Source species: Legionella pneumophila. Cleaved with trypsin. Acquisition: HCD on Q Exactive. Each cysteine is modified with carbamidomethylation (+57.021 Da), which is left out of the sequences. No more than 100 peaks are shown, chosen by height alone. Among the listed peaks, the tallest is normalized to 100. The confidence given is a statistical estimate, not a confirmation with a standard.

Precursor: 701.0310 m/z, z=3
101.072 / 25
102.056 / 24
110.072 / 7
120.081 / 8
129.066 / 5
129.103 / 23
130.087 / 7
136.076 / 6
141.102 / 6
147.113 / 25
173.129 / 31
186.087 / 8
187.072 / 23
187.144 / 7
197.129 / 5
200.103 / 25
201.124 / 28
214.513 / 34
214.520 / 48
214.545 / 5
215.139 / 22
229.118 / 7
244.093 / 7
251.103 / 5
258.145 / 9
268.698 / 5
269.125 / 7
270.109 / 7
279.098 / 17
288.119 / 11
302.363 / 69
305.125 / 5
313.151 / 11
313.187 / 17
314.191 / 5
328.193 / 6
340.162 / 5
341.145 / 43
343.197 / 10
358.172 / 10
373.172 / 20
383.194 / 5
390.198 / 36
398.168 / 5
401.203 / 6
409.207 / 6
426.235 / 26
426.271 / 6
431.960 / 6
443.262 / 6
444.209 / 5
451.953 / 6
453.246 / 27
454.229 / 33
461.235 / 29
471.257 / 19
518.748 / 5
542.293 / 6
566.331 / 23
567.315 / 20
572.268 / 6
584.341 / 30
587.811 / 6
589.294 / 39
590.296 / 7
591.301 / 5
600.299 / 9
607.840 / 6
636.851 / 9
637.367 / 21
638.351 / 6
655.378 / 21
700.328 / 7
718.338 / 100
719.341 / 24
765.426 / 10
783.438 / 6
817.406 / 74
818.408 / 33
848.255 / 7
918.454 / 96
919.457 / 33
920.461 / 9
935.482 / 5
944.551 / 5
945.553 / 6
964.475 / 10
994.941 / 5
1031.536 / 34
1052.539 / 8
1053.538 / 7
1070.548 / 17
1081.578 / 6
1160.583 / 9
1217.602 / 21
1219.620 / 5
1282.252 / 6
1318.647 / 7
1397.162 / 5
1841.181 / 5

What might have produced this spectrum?
QGTAILAQTGELTVEQANEK
Posterior probability: 99%

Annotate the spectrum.
y1: 147.113
y3: 390.198
y4: 461.235
y5: 589.294
y6: 718.338
y7: 817.406
y7++: 409.207
y8: 918.454
y9: 1031.536
y10: 1160.583
y11: 1217.602
y12: 1318.647
b2: 186.087
b4: 358.172
b5: 471.257
b6: 584.341
b7: 655.378
b8: 783.438
b11: 1070.548
y1-H2O: 129.103
y1-NH3: 130.087
y2-H2O: 258.145
y3-NH3: 373.172
y4-NH3: 444.209
y5-NH3: 572.268
y11-H2O++: 600.299
b3-H2O: 269.125
b3-NH3: 270.109
b4-H2O: 340.162
b4-NH3: 341.145
b5-H2O: 453.246
b5-NH3: 454.229
b6-H2O: 566.331
b6-NH3: 567.315
b7-H2O: 637.367
b7-NH3: 638.351
b8-H2O: 765.426
b11-H2O: 1052.539
a1: 101.072
a5: 443.262
internal TV-CO: 173.129
internal GE: 187.072
internal LT-CO: 187.144
internal LT-H2O: 197.129
internal AQ: 200.103
internal TV: 201.124
internal LT: 215.139
internal VE: 229.118
internal NE: 244.093
internal TGE: 288.119
internal LAQ: 313.187
internal GTAI: 343.197
internal TGEL: 401.203
internal ILAQ: 426.271
immonium E: 102.056
internal LAQ isotope: 314.191
y5 isotope: 590.296
y6 isotope: 719.341
y7 isotope: 818.408
y8 isotope: 919.457
y8 2nd isotope: 920.461
b11-H2O isotope: 1053.538